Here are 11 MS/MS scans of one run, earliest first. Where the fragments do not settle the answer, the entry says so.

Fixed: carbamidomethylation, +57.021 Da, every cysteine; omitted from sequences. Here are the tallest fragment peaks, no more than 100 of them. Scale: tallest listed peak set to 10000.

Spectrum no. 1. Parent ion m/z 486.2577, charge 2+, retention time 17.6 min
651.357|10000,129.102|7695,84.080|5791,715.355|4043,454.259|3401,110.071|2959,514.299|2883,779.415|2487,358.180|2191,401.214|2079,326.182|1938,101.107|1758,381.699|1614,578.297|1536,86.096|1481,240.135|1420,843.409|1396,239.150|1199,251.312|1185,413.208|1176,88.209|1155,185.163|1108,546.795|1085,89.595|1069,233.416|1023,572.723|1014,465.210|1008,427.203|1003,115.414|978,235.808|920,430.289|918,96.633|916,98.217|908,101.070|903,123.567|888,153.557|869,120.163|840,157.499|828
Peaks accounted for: 84.080 -> imm. K-NH3, 86.096 -> imm. L/I, 101.070 -> imm. Q, 101.107 -> a1, 110.071 -> imm. H, 239.150 -> b2-H2O, 240.135 -> b2-NH3, 326.182 -> y5-CH4SO(2+), 358.180 -> y5(2+), 401.214 -> y3-CH4SO, 413.208 -> y6-H2O(2+), 454.259 -> p-CH4SO(2+), 465.210 -> y3, 514.299 -> y4-CH4SO, 578.297 -> y4, 651.357 -> y5-CH4SO, 715.355 -> y5, 779.415 -> y6-CH4SO, 843.409 -> y6
Leading candidate: KQHIE(+14.02)M(+15.99)R
Confidence in the match: 90%

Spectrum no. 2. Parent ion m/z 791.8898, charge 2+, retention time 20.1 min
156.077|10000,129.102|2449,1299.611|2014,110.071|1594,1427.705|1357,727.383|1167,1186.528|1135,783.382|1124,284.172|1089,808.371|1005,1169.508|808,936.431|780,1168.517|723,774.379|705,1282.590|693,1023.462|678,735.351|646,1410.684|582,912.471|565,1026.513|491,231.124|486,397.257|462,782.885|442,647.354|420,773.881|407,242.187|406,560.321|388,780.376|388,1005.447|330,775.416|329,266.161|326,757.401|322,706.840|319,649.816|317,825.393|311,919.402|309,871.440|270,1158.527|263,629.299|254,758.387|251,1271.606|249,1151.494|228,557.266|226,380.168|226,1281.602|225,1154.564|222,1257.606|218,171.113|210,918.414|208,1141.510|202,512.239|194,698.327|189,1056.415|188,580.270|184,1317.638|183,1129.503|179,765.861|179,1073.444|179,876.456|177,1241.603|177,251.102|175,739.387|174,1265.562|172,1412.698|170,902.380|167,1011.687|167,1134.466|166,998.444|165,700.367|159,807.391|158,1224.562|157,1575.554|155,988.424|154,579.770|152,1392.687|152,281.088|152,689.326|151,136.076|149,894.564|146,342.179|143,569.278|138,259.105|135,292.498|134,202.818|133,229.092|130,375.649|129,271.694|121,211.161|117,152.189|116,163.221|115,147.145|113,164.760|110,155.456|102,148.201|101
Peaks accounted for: 110.071 -> imm. H, 136.076 -> imm. Y, 156.077 -> y1, 171.113 -> b2, 229.092 -> internal-GNG, 242.187 -> internal-LK, 251.102 -> internal-SY, 259.105 -> internal-NGS, 266.161 -> y2-H2O, 284.172 -> y2, 342.179 -> b4, 380.168 -> internal-QNH, 397.257 -> y3, 512.239 -> b10(2+), 557.266 -> b6, 560.321 -> y4, 569.278 -> y9-NH3(2+), 647.354 -> y5, 649.816 -> y11(2+), 698.327 -> y12-NH3(2+), 706.840 -> y12(2+), 735.351 -> y13(2+), 757.401 -> y6-H2O, 758.387 -> y6-NH3, 775.416 -> y6, 780.376 -> a8, 782.885 -> p-H2O(2+), 783.382 -> p-NH3(2+), 808.371 -> b8, 912.471 -> y7, 918.414 -> b9-H2O, 919.402 -> b9-NH3, 936.431 -> b9, 1005.447 -> b10-H2O, 1023.462 -> b10, 1026.513 -> y8, 1154.564 -> y9, 1158.527 -> a11, 1168.517 -> b11-H2O, 1169.508 -> b11-NH3, 1186.528 -> b11, 1241.603 -> y10, 1281.602 -> b12-H2O, 1282.590 -> b12-NH3, 1299.611 -> b12, 1410.684 -> b13-NH3, 1427.705 -> b13
Leading candidate: LGNGSQNHQSYLKH
Confidence in the match: 99%
Termini: one end was not made by the enzyme

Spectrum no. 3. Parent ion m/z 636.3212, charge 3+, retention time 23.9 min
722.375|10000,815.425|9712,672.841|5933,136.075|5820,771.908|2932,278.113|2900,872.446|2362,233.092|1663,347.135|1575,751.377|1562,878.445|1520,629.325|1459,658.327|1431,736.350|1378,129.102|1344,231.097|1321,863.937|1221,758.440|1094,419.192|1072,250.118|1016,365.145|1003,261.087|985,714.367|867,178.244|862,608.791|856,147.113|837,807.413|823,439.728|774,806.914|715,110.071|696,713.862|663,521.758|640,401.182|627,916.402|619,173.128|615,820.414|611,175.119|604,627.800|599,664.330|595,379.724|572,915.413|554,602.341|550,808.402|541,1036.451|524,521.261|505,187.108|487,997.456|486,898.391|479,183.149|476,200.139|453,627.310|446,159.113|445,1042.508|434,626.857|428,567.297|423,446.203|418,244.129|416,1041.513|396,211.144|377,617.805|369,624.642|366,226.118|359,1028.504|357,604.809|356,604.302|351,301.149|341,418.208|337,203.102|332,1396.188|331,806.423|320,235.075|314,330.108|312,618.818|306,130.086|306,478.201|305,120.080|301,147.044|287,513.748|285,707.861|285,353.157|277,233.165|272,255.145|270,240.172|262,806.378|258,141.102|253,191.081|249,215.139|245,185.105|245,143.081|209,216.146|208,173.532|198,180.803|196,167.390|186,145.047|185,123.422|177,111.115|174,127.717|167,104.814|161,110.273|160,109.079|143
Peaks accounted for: 129.102 -> y1-H2O, 130.086 -> y1-NH3, 136.075 -> imm. Y, 147.113 -> y1, 159.113 -> internal-SV-CO, 187.108 -> internal-SV, 226.118 -> internal-VSG-H2O, 244.129 -> internal-VSG, 250.118 -> a2, 261.087 -> b2-NH3, 278.113 -> b2, 301.149 -> internal-NSV, 347.135 -> b3-H2O, 365.145 -> b3, 379.724 -> y5(2+), 446.203 -> b4-H2O, 602.341 -> y4, 629.325 -> y10(2+), 664.330 -> y11-NH3(2+), 672.841 -> y11(2+), 713.862 -> y12-NH3(2+), 714.367 -> y12-NH3(2+)+i, 722.375 -> y12(2+), 758.440 -> y5, 771.908 -> y13(2+), 806.423 -> y14-H2O(2+), 806.914 -> y14-NH3(2+), 807.413 -> y14-NH3(2+)+i, 815.425 -> y14(2+), 863.937 -> y15-NH3(2+), 872.446 -> y15(2+)
Leading candidate: YNSVVSGAQQDRPRW(+15.99)K
Confidence in the match: 65%
Alternatives: YNSVVSGAQQDRP(+15.99)RWK (prob. 5%)

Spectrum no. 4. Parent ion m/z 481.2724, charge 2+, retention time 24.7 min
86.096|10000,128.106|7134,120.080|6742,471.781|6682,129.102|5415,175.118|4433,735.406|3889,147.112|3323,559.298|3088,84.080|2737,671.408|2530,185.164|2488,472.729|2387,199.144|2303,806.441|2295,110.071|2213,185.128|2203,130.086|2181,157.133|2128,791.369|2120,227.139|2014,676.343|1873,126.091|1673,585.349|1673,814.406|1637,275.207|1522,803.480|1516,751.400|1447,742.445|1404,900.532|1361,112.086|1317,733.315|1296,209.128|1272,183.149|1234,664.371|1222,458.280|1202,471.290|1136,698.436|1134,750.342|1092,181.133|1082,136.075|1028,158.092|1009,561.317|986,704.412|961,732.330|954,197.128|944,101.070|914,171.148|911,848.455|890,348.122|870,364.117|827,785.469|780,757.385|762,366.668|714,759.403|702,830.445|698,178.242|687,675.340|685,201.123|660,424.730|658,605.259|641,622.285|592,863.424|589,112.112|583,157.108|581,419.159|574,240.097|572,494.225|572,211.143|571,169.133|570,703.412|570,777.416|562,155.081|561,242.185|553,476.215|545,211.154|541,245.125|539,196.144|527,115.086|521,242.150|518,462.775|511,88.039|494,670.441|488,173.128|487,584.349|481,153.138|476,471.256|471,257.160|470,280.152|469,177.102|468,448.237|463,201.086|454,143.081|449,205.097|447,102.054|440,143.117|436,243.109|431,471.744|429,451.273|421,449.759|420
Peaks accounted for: 84.080 -> imm. K-NH3, 86.096 -> imm. L/I, 102.054 -> imm. E, 128.106 -> a1, 129.102 -> y1-H2O, 130.086 -> y1-NH3, 147.112 -> y1, 199.144 -> a2, 209.128 -> b2-H2O, 227.139 -> b2, 275.207 -> y2, 348.122 -> internal-AEM(+15.99), 419.159 -> internal-AAEM(+15.99), 664.371 -> y5, 671.408 -> y6-CH4SO, 735.406 -> y6, 742.445 -> y7-CH4SO, 806.441 -> y7
Leading candidate: (+42.01)-IAAEM(+15.99)IKK
Confidence in the match: 45%

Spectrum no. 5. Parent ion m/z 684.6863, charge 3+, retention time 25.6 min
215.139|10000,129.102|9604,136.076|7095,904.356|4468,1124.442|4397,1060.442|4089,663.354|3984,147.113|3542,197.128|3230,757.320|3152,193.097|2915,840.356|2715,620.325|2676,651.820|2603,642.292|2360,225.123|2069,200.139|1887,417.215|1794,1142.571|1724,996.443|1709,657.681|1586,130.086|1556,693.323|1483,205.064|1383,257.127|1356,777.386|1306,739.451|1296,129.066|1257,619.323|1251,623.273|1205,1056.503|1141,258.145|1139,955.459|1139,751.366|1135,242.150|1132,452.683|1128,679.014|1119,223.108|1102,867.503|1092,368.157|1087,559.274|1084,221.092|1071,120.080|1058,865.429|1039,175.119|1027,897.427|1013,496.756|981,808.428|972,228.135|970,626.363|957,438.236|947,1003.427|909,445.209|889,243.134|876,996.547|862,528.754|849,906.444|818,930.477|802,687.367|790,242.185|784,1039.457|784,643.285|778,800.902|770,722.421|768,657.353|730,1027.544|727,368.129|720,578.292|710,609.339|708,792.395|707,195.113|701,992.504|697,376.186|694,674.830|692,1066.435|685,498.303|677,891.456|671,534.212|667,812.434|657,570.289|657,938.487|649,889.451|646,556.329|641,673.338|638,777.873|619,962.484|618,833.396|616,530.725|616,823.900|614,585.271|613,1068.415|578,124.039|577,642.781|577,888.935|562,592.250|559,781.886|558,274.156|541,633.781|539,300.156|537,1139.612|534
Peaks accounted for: 120.080 -> imm. F, 129.102 -> y1-H2O, 130.086 -> y1-NH3, 147.113 -> y1, 242.185 -> b2, 376.186 -> y6(2+), 496.756 -> y9-CH4SO(2+), 498.303 -> b4, 528.754 -> y9(2+), 559.274 -> y5-CH4SO, 609.339 -> b5-NH3, 623.273 -> y5, 626.363 -> b5, 663.354 -> p-CH4SO(3+), 679.014 -> p-NH3(3+), 687.367 -> y6-CH4SO, 722.421 -> b6-NH3, 739.451 -> b6, 751.366 -> y6, 777.873 -> y13(2+), 808.428 -> b14(2+), 833.396 -> y14-NH3(2+), 867.503 -> b7, 891.456 -> y8-CH4SO, 897.427 -> y15-NH3(2+), 930.477 -> y16-CH4SO(2+), 955.459 -> y8, 962.484 -> y16(2+), 992.504 -> y9-CH4SO, 996.547 -> b8, 1056.503 -> y9
Leading candidate: KLQQQLQETGFKGEE(+14.02)M(+15.99)K
Confidence in the match: 70%
Alternatives: KLQQQLQETGFKGE(+14.02)EM(+15.99)K (prob. 15%)

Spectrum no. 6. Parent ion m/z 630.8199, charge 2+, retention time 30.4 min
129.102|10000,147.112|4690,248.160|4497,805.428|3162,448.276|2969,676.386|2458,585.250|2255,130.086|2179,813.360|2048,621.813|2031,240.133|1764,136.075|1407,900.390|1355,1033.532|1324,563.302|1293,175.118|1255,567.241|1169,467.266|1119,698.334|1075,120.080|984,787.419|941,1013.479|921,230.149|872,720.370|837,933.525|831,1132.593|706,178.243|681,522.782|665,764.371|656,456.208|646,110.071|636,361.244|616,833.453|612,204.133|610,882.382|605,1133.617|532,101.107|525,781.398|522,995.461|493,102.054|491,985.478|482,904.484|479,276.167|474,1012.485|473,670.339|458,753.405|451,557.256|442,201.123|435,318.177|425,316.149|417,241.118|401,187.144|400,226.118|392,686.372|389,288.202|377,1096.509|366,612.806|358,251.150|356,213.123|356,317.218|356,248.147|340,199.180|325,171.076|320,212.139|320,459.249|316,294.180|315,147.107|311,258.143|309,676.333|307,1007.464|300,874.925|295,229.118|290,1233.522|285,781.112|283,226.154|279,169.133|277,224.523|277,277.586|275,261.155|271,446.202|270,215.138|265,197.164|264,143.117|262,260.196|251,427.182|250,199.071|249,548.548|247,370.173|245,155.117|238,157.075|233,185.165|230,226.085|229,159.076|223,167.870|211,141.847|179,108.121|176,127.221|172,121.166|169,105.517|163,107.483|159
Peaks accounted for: 101.107 -> imm. K, 102.054 -> imm. E, 129.102 -> y1-H2O, 130.086 -> y1-NH3, 147.112 -> y1, 171.076 -> a2, 187.144 -> internal-LT-CO, 199.071 -> b2, 201.123 -> internal-SL, 215.138 -> internal-LT, 229.118 -> internal-ID, 230.149 -> y2-H2O, 240.133 -> internal-EK-H2O, 248.160 -> y2, 258.143 -> internal-EK, 316.149 -> internal-IDS, 361.244 -> y3, 448.276 -> y4, 456.208 -> b4, 467.266 -> y8(2+), 522.782 -> y9-H2O(2+), 557.256 -> a5, 563.302 -> y5, 567.241 -> b5-H2O, 585.250 -> b5, 621.813 -> p-H2O(2+), 670.339 -> a6, 676.386 -> y6, 698.334 -> b6, 787.419 -> y7-H2O, 805.428 -> y7, 813.360 -> b7, 882.382 -> b8-H2O, 900.390 -> b8, 933.525 -> y8, 985.478 -> a9, 995.461 -> b9-H2O, 1013.479 -> b9, 1096.509 -> b10-H2O
Leading candidate: (-18.01)-ESEKEIDSLTK
Confidence in the match: 60%

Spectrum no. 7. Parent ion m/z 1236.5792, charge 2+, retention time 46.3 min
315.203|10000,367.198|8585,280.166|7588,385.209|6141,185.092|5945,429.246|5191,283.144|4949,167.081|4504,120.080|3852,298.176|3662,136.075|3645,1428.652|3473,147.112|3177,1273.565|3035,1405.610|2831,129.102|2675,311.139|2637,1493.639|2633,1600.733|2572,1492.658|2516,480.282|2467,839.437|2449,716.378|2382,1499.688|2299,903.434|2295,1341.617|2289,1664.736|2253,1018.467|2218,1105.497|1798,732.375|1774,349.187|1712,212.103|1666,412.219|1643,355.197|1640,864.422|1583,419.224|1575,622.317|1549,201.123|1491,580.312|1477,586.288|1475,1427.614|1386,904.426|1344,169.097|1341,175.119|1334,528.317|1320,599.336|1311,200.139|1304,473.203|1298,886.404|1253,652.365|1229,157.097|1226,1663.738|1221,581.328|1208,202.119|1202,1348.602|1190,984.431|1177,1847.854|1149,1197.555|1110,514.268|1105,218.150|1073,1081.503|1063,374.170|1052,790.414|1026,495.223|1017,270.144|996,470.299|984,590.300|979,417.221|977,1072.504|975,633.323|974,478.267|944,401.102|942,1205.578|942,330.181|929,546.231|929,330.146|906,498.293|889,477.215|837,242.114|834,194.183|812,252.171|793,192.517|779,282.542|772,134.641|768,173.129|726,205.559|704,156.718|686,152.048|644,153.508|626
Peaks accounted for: 120.080 -> imm. F, 129.102 -> y1-H2O, 136.075 -> imm. Y, 147.112 -> y1, 200.139 -> y2-H2O, 201.123 -> y2-NH3, 218.150 -> y2, 283.144 -> a2, 298.176 -> y3-NH3, 311.139 -> b2, 315.203 -> y3, 385.209 -> internal-PSLS, 412.219 -> y4-NH3, 429.246 -> y4, 477.215 -> b4-H2O, 495.223 -> b4, 498.293 -> internal-PSLSI, 528.317 -> y5, 590.300 -> b5-H2O, 599.336 -> internal-PSLSIT, 732.375 -> y7, 790.414 -> b7-H2O, 839.437 -> y9-CH4SO, 886.404 -> y9-NH3, 903.434 -> y9, 1018.467 -> y10, 1072.504 -> y22-H2O(2+), 1081.503 -> y22(2+), 1105.497 -> y11, 1273.565 -> y12-H2O, 1341.617 -> y14-CH4SO, 1348.602 -> y13, 1405.610 -> y14, 1428.652 -> y15-CH4SO, 1492.658 -> y15, 1499.688 -> y16-CH4SO, 1600.733 -> y17-CH4SO, 1664.736 -> y17, 1847.854 -> y19-NH3
Leading candidate: FYPSLSITASGGWSN(+0.98)GNGM(+15.99)VNPAK
Confidence in the match: 70%
Alternatives: FYPSLSITASGGWSNGN(+0.98)GM(+15.99)VNPAK (prob. 25%)

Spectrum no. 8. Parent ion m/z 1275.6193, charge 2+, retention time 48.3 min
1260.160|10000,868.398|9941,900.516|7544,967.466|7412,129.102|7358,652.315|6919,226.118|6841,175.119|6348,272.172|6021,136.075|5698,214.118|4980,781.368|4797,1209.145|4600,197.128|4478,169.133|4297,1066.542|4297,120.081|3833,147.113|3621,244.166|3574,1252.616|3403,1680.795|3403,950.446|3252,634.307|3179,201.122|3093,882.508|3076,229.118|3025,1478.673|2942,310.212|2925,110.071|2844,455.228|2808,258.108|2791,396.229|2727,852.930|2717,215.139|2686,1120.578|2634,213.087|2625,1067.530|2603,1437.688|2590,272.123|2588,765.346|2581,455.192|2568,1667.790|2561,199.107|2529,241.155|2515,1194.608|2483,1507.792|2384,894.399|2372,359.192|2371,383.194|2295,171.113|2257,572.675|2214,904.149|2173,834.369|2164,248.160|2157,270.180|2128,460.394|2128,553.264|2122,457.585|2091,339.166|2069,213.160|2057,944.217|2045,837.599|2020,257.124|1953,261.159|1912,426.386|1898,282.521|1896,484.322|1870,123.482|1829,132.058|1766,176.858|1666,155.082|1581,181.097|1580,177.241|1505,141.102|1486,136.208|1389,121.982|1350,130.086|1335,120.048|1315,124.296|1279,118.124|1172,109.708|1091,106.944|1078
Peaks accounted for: 120.081 -> imm. F, 129.102 -> y1-H2O, 130.086 -> y1-NH3, 147.113 -> y1, 201.122 -> a2, 214.118 -> internal-GGV, 229.118 -> b2, 310.212 -> internal-PVL, 781.368 -> y7, 868.398 -> y8, 950.446 -> y9-NH3, 967.466 -> y9, 1066.542 -> y10, 1252.616 -> y11, 1437.688 -> y13, 1680.795 -> y15
Leading candidate: EVTPVLTEENGQWVVSCNFGGVK via the M+1 peak
Confidence in the match: 85%

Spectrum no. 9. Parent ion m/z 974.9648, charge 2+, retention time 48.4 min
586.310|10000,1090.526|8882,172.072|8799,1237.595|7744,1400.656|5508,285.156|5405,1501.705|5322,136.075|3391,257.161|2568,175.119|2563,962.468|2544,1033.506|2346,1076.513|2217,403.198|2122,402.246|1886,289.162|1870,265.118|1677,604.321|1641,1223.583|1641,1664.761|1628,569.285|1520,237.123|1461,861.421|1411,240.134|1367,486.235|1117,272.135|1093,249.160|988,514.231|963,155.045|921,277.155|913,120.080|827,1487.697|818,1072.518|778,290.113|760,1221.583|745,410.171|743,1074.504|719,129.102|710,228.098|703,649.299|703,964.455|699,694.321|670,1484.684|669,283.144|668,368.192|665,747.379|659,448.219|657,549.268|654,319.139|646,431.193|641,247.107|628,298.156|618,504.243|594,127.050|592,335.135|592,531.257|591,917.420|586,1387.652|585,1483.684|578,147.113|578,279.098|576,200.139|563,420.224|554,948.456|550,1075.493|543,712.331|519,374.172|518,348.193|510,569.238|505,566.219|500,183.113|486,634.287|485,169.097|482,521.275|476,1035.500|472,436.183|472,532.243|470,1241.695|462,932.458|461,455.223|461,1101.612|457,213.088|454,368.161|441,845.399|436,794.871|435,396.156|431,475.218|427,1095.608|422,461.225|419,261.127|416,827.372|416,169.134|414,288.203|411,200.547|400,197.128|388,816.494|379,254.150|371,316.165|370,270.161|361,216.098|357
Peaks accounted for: 120.080 -> imm. F, 136.075 -> imm. Y, 155.045 -> b2-NH3, 172.072 -> b2, 175.119 -> y1, 216.098 -> internal-TN, 237.123 -> internal-YT-CO, 247.107 -> internal-YT-H2O, 249.160 -> internal-LY-CO, 257.161 -> a3, 265.118 -> internal-YT, 272.135 -> y2-NH3, 277.155 -> internal-LY, 285.156 -> b3, 289.162 -> y2, 368.161 -> internal-YFG, 402.246 -> y3, 420.224 -> a4, 431.193 -> b4-NH3, 448.219 -> b4, 521.275 -> a5, 531.257 -> b5-H2O, 532.243 -> b5-NH3, 549.268 -> b5, 694.321 -> b6-H2O, 712.331 -> b6, 932.458 -> y7, 1033.506 -> y8, 1072.518 -> y9-H2O, 1090.526 -> y9, 1237.595 -> y10, 1400.656 -> y11, 1483.684 -> y12-H2O, 1484.684 -> y12-NH3, 1501.705 -> y12, 1664.761 -> y13
Leading candidate: GNLYTYFGTTNEWINR
Confidence in the match: 75%

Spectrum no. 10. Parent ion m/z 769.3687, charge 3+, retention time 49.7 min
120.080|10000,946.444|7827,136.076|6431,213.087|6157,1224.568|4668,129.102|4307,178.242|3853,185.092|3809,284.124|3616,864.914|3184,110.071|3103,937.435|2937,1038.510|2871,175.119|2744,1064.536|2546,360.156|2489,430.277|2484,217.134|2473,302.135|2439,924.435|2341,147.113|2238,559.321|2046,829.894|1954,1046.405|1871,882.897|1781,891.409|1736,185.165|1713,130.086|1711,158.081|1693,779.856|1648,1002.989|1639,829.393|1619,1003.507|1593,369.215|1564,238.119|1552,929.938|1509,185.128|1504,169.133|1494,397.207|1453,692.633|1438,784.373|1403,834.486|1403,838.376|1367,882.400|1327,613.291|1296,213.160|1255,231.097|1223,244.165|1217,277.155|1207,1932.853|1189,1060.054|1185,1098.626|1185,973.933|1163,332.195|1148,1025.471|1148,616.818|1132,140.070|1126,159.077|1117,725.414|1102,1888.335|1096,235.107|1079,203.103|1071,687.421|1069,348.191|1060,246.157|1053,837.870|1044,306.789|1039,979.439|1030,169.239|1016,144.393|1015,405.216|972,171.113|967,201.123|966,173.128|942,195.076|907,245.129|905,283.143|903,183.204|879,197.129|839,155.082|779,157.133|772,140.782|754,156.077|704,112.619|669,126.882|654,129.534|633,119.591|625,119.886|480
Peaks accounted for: 129.102 -> y1-H2O, 130.086 -> y1-NH3, 136.076 -> imm. Y, 147.113 -> y1, 201.123 -> y2-NH3, 203.103 -> a2, 213.087 -> b2-H2O, 231.097 -> b2, 284.124 -> b3-H2O, 302.135 -> b3, 332.195 -> y3, 348.191 -> internal-AIY, 397.207 -> b4-H2O, 779.856 -> y14(2+), 829.393 -> y15(2+), 829.894 -> y15(2+)+i, 864.914 -> y16(2+), 937.435 -> y17-H2O(2+), 946.444 -> y17(2+), 1002.989 -> y18(2+), 1038.510 -> y19(2+)
Leading candidate: ETAIYAVGTSLVIEDCTINAK plus a calcium ion in place of two protons (+37.947 Da), site not determined
Confidence in the match: 40%

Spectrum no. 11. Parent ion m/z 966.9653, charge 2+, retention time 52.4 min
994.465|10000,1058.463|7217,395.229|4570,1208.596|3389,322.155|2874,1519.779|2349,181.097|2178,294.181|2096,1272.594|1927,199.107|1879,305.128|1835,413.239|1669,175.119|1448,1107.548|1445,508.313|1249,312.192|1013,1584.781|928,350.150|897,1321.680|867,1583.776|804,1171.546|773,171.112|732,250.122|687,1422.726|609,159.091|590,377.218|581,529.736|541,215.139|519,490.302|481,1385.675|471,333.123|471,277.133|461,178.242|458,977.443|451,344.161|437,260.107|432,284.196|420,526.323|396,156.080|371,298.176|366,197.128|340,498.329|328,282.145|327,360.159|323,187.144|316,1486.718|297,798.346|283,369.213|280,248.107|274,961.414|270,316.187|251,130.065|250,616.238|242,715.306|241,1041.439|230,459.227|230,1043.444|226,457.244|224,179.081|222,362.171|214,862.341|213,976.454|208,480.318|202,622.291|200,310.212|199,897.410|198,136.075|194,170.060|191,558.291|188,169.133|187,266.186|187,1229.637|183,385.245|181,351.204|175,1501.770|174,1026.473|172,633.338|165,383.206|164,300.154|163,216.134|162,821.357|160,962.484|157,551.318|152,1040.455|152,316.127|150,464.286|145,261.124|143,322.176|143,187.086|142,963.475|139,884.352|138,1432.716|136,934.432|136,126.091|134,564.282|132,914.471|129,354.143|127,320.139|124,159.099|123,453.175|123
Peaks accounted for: 136.075 -> imm. Y, 159.091 -> imm. W, 175.119 -> y1, 294.181 -> internal-PTI-H2O, 298.176 -> internal-TIT-H2O, 310.212 -> internal-IPV, 312.192 -> internal-PTI, 316.187 -> internal-TIT, 322.155 -> a2, 344.161 -> internal-PVM(+15.99), 350.150 -> b2, 362.171 -> internal-YPT, 413.239 -> internal-PTIT, 453.175 -> y3, 457.244 -> internal-IPVM(+15.99), 526.323 -> internal-PTITI, 529.736 -> y8(2+), 616.238 -> y4, 715.306 -> y5, 798.346 -> y6-CH4SO, 862.341 -> y6, 897.410 -> y7-CH4SO, 961.414 -> y7, 994.465 -> y8-CH4SO, 1040.455 -> y8-H2O, 1041.439 -> y8-NH3, 1058.463 -> y8, 1107.548 -> y9-CH4SO, 1171.546 -> y9, 1208.596 -> y10-CH4SO, 1272.594 -> y10, 1321.680 -> y11-CH4SO, 1385.675 -> y11, 1422.726 -> y12-CH4SO, 1486.718 -> y12, 1519.779 -> y13-CH4SO, 1583.776 -> y13, 1584.781 -> y13+i
Leading candidate: WYPTITIPVM(+15.99)VYM(+31.99)DR
Confidence in the match: 90%

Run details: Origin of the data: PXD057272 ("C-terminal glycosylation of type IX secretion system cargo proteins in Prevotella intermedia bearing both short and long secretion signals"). Organism(s): Prevotella intermedia ATCC 25611 = DSM 20706. The digest was prepared with trypsin. Note that the instrument was Orbitrap Fusion Lumos.